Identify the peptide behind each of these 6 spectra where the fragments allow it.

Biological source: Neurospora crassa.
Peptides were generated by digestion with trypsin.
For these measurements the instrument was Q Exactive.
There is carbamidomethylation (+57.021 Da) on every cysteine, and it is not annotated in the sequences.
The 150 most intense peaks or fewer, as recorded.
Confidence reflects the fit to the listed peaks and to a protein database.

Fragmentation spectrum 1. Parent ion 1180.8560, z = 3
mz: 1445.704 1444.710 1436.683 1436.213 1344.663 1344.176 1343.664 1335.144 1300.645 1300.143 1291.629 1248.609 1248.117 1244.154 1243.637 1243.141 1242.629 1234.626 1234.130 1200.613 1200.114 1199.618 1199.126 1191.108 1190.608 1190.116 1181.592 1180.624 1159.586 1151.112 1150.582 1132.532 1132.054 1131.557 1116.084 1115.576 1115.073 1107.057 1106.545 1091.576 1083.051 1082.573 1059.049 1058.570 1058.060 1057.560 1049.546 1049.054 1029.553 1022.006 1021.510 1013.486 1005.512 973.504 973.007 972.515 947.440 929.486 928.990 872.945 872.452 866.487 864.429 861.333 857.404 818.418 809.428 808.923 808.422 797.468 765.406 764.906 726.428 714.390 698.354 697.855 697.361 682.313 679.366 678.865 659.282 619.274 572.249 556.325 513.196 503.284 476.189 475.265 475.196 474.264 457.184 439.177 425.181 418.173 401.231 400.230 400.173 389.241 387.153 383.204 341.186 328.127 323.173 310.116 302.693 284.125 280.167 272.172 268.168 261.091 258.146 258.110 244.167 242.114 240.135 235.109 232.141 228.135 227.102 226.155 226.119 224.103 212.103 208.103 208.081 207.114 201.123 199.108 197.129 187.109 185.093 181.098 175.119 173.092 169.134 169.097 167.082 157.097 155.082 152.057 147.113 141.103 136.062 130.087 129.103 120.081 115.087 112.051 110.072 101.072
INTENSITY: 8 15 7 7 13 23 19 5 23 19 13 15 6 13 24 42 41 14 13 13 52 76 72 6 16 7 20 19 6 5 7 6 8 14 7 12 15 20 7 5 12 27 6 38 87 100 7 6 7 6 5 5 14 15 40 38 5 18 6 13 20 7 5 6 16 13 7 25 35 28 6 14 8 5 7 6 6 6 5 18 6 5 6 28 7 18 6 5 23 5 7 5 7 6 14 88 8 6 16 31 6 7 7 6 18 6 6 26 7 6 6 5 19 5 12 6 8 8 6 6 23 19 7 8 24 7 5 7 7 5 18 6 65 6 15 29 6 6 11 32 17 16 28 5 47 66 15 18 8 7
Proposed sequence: FSGGS[Phospho]GPSSDSPADGLSLQSTAGNRYS[Phospho]AGLGVPQR
Certainty: 55%
Alternative assignments: FSGGSGPS[Phospho]SDSPADGLSLQSTAGNRYS[Phospho]AGLGVPQR 30%; FSGGSGPSS[Phospho]DSPADGLSLQSTAGNRYS[Phospho]AGLGVPQR 5%; FS[Phospho]GGSGPSSDSPADGLSLQSTAGNRYS[Phospho]AGLGVPQR 5%
From protein: MAP kinase activator (NCU06593, Q7S9S2)
Neutral mass: 3539.546 Da
Fragment ions under the best match: y1 at 175.119 | y3 at 400.230 | y5 at 556.325 | y7 at 726.428 | y8 at 797.468 | y16^2 at 857.404 | y19^2 at 1021.510 | y21^2 at 1106.545 | y24^2 at 1248.117 | y25^2 at 1291.629 | b2 at 235.109 | y3-17 at 383.204 | y9-98 at 866.487 | y9-17 at 947.440 | y10-98 at 1029.553 | y13-18 at 1436.683 | y13-98^2 at 678.865 | y14-98^2 at 714.390 | y15-98^2 at 764.906 | y16-98^2 at 808.422 | y17-98^2 at 872.452 | y18-98^2 at 928.990 | y19-98^2 at 972.515 | y21-98^2 at 1057.560 | y22-98^2 at 1115.073 | y23-98^2 at 1150.582 | y24-98^2 at 1199.126 | y25-98^2 at 1242.629 | y26-98^2 at 1300.143 | y27-98^2 at 1343.664 | b5-98 at 418.173 | b6-98 at 475.196 | b7-98 at 572.249 | b8-98 at 659.282 | b10-98 at 861.333 | a2 at 207.114 | int(GV-28) at 129.103 | int(PA-28) at 141.103 | int(GP) at 155.082 | int(GV) at 157.097 | int(PS-18) at 167.082 | int(PA) at 169.097 | int(VP-28) at 169.134 | int(TA) at 173.092 | int(PS) at 185.093 | int(VP) at 197.129 | int(LS) at 201.123 | int(GPS-18) at 224.103 | int(PQ) at 226.119 | int(GLG) at 228.135 | int(GLS-18) at 240.135 | int(GPS) at 242.114 | int(GLS) at 258.146 | int(PAD) at 284.125 | int(PSSD) at 387.153 | imm. Q at 101.072 | imm. F at 120.081 | y3 13C at 401.231 | y13-98^2 13C at 679.366 | y15-98^2 13C at 765.406 | y16-98^2 13C at 808.923 | y16-98^2 13C2 at 809.428 | y19^2 13C at 1022.006 | y21-98^2 13C at 1058.060 | y21-98^2 13C2 at 1058.570 | y22-98^2 13C at 1115.576 | y22-98^2 13C2 at 1116.084 | y24-98^2 13C at 1199.618 | y24-98^2 13C2 at 1200.114 | y24-98^2 13C3 at 1200.613 | y25-98^2 13C at 1243.141 | y25-98^2 13C2 at 1243.637 | y24^2 13C at 1248.609 | y26-98^2 13C at 1300.645 | y27-98^2 13C at 1344.176

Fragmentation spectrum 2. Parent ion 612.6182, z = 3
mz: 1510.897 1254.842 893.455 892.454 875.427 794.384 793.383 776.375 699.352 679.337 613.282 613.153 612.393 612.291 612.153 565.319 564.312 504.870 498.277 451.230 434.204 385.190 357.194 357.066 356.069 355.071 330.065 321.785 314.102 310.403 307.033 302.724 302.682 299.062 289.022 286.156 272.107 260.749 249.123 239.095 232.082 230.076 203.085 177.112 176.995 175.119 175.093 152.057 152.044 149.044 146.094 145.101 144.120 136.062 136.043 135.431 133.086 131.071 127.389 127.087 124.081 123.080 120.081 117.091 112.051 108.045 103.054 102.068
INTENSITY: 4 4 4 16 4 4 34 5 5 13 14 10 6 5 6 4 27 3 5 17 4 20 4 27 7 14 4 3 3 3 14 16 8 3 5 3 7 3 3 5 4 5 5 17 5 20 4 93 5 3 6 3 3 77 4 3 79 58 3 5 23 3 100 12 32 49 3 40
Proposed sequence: AMS[Phospho]ILNSFVNDIFER
Certainty: 85%
Alternative assignments: AMSILNS[Phospho]FVNDIFER 15%
Calculated mass: 1834.8325 Da
Intensity explained: 29%
From protein: Histone H2B (hh2b, P37210)
Neutral mass: 1834.833 Da
Stretches of unproven order: A1-M2, S3-F8, F13-E14
Fragment ions under the best match: y1 at 175.119 | y3 at 451.230 | y4 at 564.312 | y5 at 679.337 | y6 at 793.383 | y7 at 892.454 | b2 at 203.085 | y3-17 at 434.204 | y7-17 at 875.427 | b3-98 at 272.107 | b4-98 at 385.190 | b5-98 at 498.277 | b7-98 at 699.352 | imm. F at 120.081 | y4 13C at 565.319 | y6 13C at 794.384 | y7 13C at 893.455

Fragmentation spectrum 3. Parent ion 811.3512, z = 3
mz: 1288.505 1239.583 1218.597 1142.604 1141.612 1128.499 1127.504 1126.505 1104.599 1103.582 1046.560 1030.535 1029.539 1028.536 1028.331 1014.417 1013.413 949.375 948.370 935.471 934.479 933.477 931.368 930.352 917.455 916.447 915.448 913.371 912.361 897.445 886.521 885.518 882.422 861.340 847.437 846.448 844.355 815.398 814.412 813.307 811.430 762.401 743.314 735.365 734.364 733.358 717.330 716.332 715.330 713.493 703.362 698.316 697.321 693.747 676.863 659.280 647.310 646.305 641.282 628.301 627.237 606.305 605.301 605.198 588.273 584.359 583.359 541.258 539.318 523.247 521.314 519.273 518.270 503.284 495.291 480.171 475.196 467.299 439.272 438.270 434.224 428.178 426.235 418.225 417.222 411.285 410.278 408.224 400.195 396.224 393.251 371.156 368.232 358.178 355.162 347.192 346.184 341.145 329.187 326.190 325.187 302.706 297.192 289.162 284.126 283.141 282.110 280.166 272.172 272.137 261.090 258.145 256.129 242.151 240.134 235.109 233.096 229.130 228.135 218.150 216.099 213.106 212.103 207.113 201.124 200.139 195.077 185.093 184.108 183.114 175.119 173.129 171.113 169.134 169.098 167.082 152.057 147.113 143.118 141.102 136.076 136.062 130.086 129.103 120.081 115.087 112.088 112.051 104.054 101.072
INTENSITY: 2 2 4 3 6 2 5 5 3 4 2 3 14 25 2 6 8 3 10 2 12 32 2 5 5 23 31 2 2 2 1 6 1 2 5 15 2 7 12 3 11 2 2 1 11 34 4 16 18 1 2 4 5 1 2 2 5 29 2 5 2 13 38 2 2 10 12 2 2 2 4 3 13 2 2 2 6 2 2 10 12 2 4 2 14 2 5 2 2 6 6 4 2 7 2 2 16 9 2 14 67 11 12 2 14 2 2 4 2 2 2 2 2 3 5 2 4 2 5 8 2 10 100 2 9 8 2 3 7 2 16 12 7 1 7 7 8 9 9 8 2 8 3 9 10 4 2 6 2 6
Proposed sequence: FSGGS[Phospho]GPSSDSPADGLSLQSTAGNR
Certainty: 40%
Alternative assignments: FSGGSGPSSDS[Phospho]PADGLSLQSTAGNR 30%; FSGGSGPS[Phospho]SDSPADGLSLQSTAGNR 10%; FSGGSGPSS[Phospho]DSPADGLSLQSTAGNR 10%
From protein: MAP kinase activator (NCU06593, Q7S9S2)
Neutral mass: 2431.032 Da
Fragment ions under the best match: y1 at 175.119 | y2 at 289.162 | y3 at 346.184 | y4 at 417.222 | y5 at 518.270 | y6 at 605.301 | y7 at 733.358 | y8 at 846.448 | y9 at 933.477 | y10 at 1046.560 | y11 at 1103.582 | b2 at 235.109 | y2-17 at 272.137 | y4-17 at 400.195 | y6-17 at 588.273 | y7-18^2 at 358.178 | b6-98 at 475.196 | b8-98 at 659.280 | b10-98 at 861.340 | b11-98 at 948.370 | b11-18 at 1028.331 | b15-98 at 1288.505 | a2 at 207.113 | int(GLS-18) at 240.134 | int(SPA) at 256.129 | int(GLS) at 258.145 | int(PAD) at 284.126 | int(PADG) at 341.145 | int(DSPA) at 371.156 | imm. Q at 101.072 | imm. R-17 at 112.088 | imm. F at 120.081 | y4 13C at 418.225 | y5 13C at 519.273 | y6 13C at 606.305 | y7 13C at 734.364 | y7 13C2 at 735.365 | y9 13C at 934.479 | b11-98 13C at 949.375

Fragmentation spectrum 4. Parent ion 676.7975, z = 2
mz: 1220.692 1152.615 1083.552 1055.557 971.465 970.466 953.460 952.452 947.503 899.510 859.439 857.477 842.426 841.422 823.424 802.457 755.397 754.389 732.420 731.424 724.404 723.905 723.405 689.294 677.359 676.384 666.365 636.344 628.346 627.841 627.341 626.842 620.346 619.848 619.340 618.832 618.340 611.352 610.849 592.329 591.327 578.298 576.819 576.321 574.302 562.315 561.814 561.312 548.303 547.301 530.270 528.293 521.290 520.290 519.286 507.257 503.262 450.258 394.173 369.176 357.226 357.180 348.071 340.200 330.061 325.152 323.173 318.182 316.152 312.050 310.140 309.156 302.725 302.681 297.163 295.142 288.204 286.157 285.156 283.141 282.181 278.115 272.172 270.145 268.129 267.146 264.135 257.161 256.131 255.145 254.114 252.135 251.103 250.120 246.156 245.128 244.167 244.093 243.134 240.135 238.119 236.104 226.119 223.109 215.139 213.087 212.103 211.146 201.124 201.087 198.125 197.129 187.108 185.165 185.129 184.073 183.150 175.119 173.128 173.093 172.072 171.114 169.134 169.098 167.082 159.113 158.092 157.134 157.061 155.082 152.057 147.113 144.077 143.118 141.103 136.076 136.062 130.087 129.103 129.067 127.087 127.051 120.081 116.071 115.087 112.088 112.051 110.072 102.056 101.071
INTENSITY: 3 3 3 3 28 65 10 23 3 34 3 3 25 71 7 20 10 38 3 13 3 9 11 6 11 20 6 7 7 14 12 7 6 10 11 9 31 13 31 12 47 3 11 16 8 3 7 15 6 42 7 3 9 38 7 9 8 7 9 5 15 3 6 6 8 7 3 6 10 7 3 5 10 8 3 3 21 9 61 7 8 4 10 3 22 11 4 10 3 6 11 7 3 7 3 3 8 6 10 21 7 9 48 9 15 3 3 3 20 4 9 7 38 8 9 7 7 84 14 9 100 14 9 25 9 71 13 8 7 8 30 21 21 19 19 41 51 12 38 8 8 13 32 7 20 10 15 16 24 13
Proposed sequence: NGLESYAYS[Phospho]LR
Certainty: 95%
Calculated mass: 1351.5809 Da
Intensity explained: 36%
From protein: Heat shock 70 kDa protein (hsps-1, Q01233)
Neutral mass: 1351.580 Da
Stretches of unproven order: N1-G2, E4-S9
Fragment ions: y1 at 175.119 | y2 at 288.204 | b2 at 172.072 | b3 at 285.156 | y1-17 at 158.092 | y3-98 at 357.226 | y4-98 at 520.290 | y5-98 at 591.327 | y6-98 at 754.389 | y7-98 at 841.422 | y8-98 at 970.466 | y9-98 at 1083.552 | b3-18 at 267.146 | b3-17 at 268.129 | a2 at 144.077 | a3 at 257.161 | imm. E at 102.056 | imm. R-17 at 112.088 | imm. Y at 136.076 | b3 13C at 286.157 | y4-98 13C at 521.290 | y5-98 13C at 592.329 | y6-98 13C at 755.397 | y7-98 13C at 842.426 | y8-98 13C at 971.465

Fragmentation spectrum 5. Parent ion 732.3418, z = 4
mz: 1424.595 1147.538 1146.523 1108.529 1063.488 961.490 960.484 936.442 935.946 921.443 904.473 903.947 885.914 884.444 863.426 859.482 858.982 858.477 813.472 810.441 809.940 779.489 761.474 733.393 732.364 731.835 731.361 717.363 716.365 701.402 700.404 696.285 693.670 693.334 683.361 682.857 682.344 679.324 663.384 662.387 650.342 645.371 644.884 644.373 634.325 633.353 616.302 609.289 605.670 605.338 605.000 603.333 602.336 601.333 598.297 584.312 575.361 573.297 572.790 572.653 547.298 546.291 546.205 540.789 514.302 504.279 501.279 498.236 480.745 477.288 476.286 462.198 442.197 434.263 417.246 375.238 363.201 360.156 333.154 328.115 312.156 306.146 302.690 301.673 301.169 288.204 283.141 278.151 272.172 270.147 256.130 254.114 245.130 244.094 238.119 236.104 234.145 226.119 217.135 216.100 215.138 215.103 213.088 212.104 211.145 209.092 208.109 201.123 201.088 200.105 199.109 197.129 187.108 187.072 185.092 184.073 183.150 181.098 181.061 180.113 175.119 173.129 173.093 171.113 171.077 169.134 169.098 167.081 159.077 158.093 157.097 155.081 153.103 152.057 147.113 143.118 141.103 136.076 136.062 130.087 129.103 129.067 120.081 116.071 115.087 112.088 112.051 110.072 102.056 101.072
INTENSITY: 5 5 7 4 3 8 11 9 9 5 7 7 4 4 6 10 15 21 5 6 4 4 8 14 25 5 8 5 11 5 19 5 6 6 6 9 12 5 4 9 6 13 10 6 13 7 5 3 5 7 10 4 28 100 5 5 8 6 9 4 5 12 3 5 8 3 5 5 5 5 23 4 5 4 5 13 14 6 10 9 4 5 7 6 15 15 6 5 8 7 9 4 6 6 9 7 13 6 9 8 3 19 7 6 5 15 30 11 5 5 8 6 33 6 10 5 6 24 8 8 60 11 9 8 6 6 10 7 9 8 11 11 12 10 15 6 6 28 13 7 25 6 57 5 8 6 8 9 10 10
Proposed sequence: GSGTQFDRDVT[Phospho]PTPGTGGGASSLVPESIR
Certainty: 25%
Alternative assignments: GS[Phospho]GTQFDRDVTPTPGTGGGASSLVPESIR 10%; GSGT[Phospho]QFDRDVTPTPGTGGGASSLVPESIR 10%; GSGTQFDRDVTPT[Phospho]PGTGGGASSLVPESIR 5%
Neutral mass: 2925.338 Da
Fragment ions under the best match: y1 at 175.119 | y2 at 288.204 | y3 at 375.238 | y4 at 504.279 | y5 at 601.333 | y5^2 at 301.169 | y6 at 700.404 | y7 at 813.472 | b10 at 1063.488 | y1-17 at 158.093 | y5-17 at 584.312 | y22-18^2 at 1108.529 | b3-18 at 184.073 | b11-98 at 1146.523 | b13-18 at 1424.595 | b19-98^2 at 885.914 | b20-98^2 at 921.443 | int(GTG) at 216.100 | int(TPG-18) at 238.119 | int(TPG) at 256.130 | imm. Q at 101.072 | imm. E at 102.056 | imm. R-17 at 112.088 | imm. F at 120.081 | y5^2 13C at 301.673 | y5 13C at 602.336 | y6 13C at 701.402

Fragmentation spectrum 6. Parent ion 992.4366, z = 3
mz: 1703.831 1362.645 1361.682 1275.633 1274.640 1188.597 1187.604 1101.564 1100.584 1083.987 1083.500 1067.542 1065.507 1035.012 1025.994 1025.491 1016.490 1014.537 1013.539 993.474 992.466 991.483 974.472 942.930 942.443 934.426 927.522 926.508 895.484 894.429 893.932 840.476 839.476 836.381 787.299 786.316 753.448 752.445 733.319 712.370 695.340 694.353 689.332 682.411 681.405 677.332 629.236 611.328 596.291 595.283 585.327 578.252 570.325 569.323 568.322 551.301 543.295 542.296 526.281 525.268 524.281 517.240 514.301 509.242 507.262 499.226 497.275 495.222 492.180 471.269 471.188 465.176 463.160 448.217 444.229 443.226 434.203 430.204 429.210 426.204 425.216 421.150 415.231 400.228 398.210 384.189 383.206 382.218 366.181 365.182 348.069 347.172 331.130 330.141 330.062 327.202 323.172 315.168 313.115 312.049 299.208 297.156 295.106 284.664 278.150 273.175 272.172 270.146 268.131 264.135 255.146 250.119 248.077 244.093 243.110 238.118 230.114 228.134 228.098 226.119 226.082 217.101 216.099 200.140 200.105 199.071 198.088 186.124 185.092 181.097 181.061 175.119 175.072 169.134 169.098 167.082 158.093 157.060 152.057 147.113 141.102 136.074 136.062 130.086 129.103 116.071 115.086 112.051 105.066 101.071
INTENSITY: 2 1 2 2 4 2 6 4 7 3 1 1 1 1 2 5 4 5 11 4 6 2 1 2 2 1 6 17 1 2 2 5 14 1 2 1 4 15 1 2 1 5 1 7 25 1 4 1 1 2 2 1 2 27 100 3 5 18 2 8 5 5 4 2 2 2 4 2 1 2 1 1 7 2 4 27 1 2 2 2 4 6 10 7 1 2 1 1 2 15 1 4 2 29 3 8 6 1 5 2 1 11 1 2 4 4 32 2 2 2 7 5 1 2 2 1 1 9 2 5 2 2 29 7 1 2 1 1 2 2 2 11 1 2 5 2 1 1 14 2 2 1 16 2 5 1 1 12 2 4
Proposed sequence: SQNLVST[Phospho]PPST[Phospho]PSGTSSSSSSSALPAQPR
Certainty: 60%
Alternative assignments: SQNLVS[Phospho]TPPST[Phospho]PSGTSSSSSSSALPAQPR 10%; SQNLVSTPPS[Phospho]T[Phospho]PSGTSSSSSSSALPAQPR 10%; SQNLVST[Phospho]PPSTPS[Phospho]GTSSSSSSSALPAQPR 5%
From protein: Xylulose kinase (xyk-1, A7UWY8)
Neutral mass: 2974.288 Da
Fragment ions under the best match: y1 at 175.119 | y2 at 272.172 | y3 at 400.228 | y4 at 471.269 | y5 at 568.322 | y5^2 at 284.664 | y6 at 681.405 | y7 at 752.445 | y8 at 839.476 | y9 at 926.508 | y10 at 1013.539 | y11 at 1100.584 | y12 at 1187.604 | y13 at 1274.640 | y14 at 1361.682 | y18 at 1703.831 | y19^2 at 942.930 | y22^2 at 1083.500 | b2 at 216.099 | b3 at 330.141 | b4 at 443.226 | b5 at 542.296 | y1-17 at 158.093 | y2-17 at 255.146 | y3-18 at 382.218 | y3-17 at 383.206 | y5-17 at 551.301 | y19-98^2 at 893.932 | b2-18 at 198.088 | b2-17 at 199.071 | b3-17 at 313.115 | b4-18 at 425.216 | b4-17 at 426.204 | b5-18 at 524.281 | b5-17 at 525.268 | b7-98 at 712.370 | a4 at 415.231 | a5 at 514.301 | int(PA-28) at 141.102 | int(SS-18) at 157.060 | int(PS-18) at 167.082 | int(PA) at 169.098 | int(SS) at 175.072 | int(PS) at 185.092 | int(AQ) at 200.105 | int(NL-28) at 200.140 | int(QP) at 226.119 | int(NL) at 228.134 | int(QN) at 243.110 | int(PAQ) at 297.156 | int(NLV) at 327.202 | int(ST[Phospho]PP) at 463.160 | int(VST[Phospho]P) at 465.176 | imm. Q at 101.071 | b2 13C at 217.101 | y2 13C at 273.175 | b4 13C at 444.229 | b5 13C at 543.295 | y5 13C at 569.323 | y5 13C2 at 570.325 | y6 13C at 682.411 | y7 13C at 753.448 | y8 13C at 840.476 | y19-98^2 13C at 894.429 | y10 13C at 1014.537 | y12 13C at 1188.597 | y13 13C at 1275.633